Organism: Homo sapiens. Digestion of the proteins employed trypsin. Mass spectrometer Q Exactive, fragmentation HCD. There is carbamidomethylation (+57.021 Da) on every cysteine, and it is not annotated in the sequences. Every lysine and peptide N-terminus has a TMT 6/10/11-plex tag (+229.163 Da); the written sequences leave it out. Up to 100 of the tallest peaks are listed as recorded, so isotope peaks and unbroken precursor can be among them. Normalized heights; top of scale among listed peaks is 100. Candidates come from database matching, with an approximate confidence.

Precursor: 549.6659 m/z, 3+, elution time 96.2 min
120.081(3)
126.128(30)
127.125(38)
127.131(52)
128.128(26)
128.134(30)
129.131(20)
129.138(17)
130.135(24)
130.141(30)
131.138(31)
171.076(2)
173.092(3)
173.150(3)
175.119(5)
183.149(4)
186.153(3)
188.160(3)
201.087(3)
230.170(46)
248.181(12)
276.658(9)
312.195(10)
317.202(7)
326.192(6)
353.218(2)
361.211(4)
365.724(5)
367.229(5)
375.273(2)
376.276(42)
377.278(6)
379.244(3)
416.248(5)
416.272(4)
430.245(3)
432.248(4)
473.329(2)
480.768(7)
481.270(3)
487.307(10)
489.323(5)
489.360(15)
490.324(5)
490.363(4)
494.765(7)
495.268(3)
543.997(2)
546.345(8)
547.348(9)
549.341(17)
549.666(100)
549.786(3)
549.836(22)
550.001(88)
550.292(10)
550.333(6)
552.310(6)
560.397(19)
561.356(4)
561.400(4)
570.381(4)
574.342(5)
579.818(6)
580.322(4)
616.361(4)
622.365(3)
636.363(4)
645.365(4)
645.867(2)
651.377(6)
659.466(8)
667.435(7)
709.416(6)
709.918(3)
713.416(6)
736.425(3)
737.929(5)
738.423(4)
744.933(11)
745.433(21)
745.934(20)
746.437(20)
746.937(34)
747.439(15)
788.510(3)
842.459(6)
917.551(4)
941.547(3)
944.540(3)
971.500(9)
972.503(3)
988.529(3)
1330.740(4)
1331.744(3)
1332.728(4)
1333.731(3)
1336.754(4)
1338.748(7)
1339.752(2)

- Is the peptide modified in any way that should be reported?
  No, none to report.

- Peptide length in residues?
  11 residues long.

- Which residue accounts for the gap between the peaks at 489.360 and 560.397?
  The distance between the peaks is 71.037, which fits the residue mass of alanine (A), 71.037.

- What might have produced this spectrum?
  SVASREEVAIK (secure)

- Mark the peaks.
  376.276 = y1, 489.360 = y2, 560.397 = y3, 659.466 = y4, 788.510 = y5, 917.551 = y6, 616.361 = y9²⁺, 317.202 = b1, 416.272 = b2, 487.307 = b3, 574.342 = b4, 365.724 = b5²⁺, 430.245 = b6²⁺, 988.529 = b7, 494.765 = b7²⁺, 579.818 = b9²⁺, 636.363 = b10²⁺, 713.416 = b5-NH3, 842.459 = b6-NH3, 971.500 = b7-NH3, 546.345 = a4, 549.666 = p³⁺, 230.170 = tag ion, 126.128 = tag reporter, 127.125 = tag reporter, 127.131 = tag reporter, 128.128 = tag reporter, 128.134 = tag reporter, 129.131 = tag reporter, 129.138 = tag reporter, 130.135 = tag reporter, 130.141 = tag reporter, 131.138 = tag reporter, 377.278 = y1 13C, 490.363 = y2 13C, 495.268 = b7²⁺ 13C, 550.001 = p³⁺ 13C, 550.333 = p³⁺ 13C2, 561.400 = y3 13C, 580.322 = b9²⁺ 13C, 972.503 = b7-NH3 13C

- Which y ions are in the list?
  y1, y2, y3, y4, y5, y6 and y9.